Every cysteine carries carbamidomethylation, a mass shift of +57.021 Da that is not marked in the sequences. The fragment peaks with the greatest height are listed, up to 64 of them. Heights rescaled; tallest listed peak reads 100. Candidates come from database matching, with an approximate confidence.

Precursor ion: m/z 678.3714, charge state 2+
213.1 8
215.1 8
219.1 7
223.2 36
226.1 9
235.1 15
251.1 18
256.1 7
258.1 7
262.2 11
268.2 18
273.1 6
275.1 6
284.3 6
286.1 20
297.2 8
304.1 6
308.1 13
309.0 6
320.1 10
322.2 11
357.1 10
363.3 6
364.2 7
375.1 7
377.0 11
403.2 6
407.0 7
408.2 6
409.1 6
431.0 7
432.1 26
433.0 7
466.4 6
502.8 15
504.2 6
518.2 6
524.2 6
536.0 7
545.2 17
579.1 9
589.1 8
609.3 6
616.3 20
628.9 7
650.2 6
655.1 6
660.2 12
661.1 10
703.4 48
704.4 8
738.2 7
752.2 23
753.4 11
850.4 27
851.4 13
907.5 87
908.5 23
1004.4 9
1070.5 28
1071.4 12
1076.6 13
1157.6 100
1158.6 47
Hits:
1. VVSYGFSALGLSR - 99%
PTMs: none | Precursor error: +2.8 ppm | Share of listed intensity explained: 60% | Source protein: Uncharacterized N-acetyltransferase YoaA (yoaA, O34569) | Protein positions: 115-127 | Taxon: Bacillus subtilis | Neutral mass: 1354.728 Da | Order not shown by the fragments: S12-R13
Fragment assignments: 258.1 is a_3, 262.2 is y_2, 268.2 is b_3-18, 286.1 is b_3, 357.1 is y_3-18, 375.1 is y_3, 431.0 is b_4-18, 432.1 is y_4, 433.0 is y_4 iso1, 545.2 is y_5, 616.3 is y_6, 628.9 is y_12(2+), 703.4 is y_7, 704.4 is y_7 iso1, 850.4 is y_8, 851.4 is y_8 iso1, 907.5 is y_9, 908.5 is y_9 iso1, 1070.5 is y_10, 1071.4 is y_10 iso1, 1076.6 is b_11-18, 1157.6 is y_11, 1158.6 is y_11 iso1

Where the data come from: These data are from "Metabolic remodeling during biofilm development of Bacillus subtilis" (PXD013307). The sample material stems from Bacillus subtilis subsp. subtilis NCIB 3610 = ATCC 6051 = DSM 10. The sample: strain: NCIB 3610; material: pellicle biofilm cells; time: 28 h. For digestion, trypsin was used. Fragmented using HCD. MS2 resolution: low (0.5 m/z tolerance).